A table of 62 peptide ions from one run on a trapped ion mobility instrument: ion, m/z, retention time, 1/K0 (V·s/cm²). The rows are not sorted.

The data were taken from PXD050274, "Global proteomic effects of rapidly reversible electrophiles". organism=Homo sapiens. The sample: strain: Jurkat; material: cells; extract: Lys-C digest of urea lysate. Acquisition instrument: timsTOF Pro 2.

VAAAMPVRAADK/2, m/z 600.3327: 19.7 min, 1/K0 0.901
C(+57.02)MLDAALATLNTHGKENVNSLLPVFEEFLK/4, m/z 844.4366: 53.6 min, 1/K0 0.999
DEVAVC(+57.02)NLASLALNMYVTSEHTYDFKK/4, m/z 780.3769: 50.7 min, 1/K0 0.944
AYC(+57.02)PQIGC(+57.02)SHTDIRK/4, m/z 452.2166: 20.5 min, 1/K0 0.720
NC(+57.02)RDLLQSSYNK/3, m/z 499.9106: 22.5 min, 1/K0 0.737
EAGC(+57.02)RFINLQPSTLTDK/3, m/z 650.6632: 32.2 min, 1/K0 0.820
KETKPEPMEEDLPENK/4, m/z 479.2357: 20.7 min, 1/K0 0.785
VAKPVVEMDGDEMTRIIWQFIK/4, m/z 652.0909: 50.7 min, 1/K0 0.871
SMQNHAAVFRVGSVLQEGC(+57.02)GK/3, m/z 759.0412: 29.5 min, 1/K0 0.972
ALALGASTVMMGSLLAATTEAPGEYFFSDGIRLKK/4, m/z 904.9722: 52.6 min, 1/K0 1.039
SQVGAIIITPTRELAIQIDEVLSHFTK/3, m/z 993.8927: 56.5 min, 1/K0 1.192
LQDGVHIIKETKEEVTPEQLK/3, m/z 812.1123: 27.8 min, 1/K0 1.007
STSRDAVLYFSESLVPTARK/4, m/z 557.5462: 36.9 min, 1/K0 0.819
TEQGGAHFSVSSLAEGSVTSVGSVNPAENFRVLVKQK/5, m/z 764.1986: 38.6 min, 1/K0 0.993
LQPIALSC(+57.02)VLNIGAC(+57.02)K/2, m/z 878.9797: 44.3 min, 1/K0 1.095
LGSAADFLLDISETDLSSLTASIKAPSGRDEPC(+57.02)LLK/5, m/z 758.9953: 53.8 min, 1/K0 0.965
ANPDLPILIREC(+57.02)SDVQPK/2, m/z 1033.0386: 34.8 min, 1/K0 1.226
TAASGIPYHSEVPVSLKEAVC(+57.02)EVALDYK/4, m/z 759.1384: 40.6 min, 1/K0 0.988
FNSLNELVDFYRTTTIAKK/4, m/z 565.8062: 40.9 min, 1/K0 0.797
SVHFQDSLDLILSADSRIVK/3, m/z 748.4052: 42.6 min, 1/K0 1.000
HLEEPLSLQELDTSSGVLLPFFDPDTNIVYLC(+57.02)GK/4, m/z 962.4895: 53.8 min, 1/K0 1.133
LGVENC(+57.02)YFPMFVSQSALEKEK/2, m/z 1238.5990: 41.4 min, 1/K0 1.261
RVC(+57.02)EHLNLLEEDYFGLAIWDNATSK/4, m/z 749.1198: 45.4 min, 1/K0 0.967
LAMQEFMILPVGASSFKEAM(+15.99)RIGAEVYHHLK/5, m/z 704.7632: 49.5 min, 1/K0 0.912
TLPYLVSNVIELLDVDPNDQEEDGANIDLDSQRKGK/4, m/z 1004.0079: 52.0 min, 1/K0 1.030
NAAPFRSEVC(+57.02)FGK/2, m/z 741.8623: 27.4 min, 1/K0 0.993
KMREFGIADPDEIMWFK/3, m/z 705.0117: 40.5 min, 1/K0 0.849
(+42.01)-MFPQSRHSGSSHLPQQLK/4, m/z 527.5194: 25.9 min, 1/K0 0.817
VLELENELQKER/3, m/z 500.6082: 24.0 min, 1/K0 0.799
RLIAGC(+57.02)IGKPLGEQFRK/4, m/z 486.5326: 26.0 min, 1/K0 0.813
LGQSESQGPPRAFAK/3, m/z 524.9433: 21.0 min, 1/K0 0.804
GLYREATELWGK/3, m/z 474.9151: 32.1 min, 1/K0 0.752
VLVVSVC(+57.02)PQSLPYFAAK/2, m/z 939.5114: 43.1 min, 1/K0 1.113
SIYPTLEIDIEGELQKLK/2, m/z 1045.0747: 47.4 min, 1/K0 1.256
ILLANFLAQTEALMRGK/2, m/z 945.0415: 51.0 min, 1/K0 1.210
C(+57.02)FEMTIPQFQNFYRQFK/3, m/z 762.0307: 44.8 min, 1/K0 0.963
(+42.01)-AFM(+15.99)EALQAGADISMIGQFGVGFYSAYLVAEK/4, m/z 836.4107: 62.9 min, 1/K0 1.020
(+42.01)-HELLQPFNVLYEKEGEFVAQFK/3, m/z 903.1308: 50.2 min, 1/K0 1.067
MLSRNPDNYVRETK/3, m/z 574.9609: 20.9 min, 1/K0 0.812
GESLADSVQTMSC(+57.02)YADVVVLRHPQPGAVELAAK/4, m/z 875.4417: 43.1 min, 1/K0 1.022
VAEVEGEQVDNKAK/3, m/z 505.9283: 16.7 min, 1/K0 0.774
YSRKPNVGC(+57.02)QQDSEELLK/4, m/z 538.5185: 21.6 min, 1/K0 0.823
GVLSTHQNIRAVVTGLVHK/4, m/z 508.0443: 31.0 min, 1/K0 0.775
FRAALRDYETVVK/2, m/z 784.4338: 26.8 min, 1/K0 1.044
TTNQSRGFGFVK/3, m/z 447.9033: 24.5 min, 1/K0 0.726
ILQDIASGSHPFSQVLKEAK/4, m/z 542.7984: 32.9 min, 1/K0 0.827
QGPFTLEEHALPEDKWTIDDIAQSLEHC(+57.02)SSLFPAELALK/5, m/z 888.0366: 50.9 min, 1/K0 1.046
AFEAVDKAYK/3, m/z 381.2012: 21.8 min, 1/K0 0.713
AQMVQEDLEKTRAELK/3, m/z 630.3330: 27.0 min, 1/K0 0.867
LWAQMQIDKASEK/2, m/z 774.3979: 28.8 min, 1/K0 1.052
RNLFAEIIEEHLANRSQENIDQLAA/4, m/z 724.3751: 43.7 min, 1/K0 0.868
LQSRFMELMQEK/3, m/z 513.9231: 32.4 min, 1/K0 0.762
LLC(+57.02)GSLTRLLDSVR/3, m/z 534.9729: 34.1 min, 1/K0 0.782
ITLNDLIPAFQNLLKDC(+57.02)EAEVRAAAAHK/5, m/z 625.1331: 53.0 min, 1/K0 0.829
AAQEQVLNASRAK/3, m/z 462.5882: 18.3 min, 1/K0 0.707
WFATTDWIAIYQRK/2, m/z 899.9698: 42.1 min, 1/K0 1.137
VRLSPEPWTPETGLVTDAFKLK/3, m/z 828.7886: 41.0 min, 1/K0 1.076
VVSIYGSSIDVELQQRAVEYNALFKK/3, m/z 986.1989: 40.6 min, 1/K0 1.164
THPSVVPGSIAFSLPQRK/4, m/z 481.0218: 31.8 min, 1/K0 0.810
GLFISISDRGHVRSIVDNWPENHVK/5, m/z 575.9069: 34.2 min, 1/K0 0.866
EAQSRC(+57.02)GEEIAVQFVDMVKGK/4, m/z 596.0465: 39.3 min, 1/K0 0.839
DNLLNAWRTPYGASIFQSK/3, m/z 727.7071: 42.8 min, 1/K0 0.872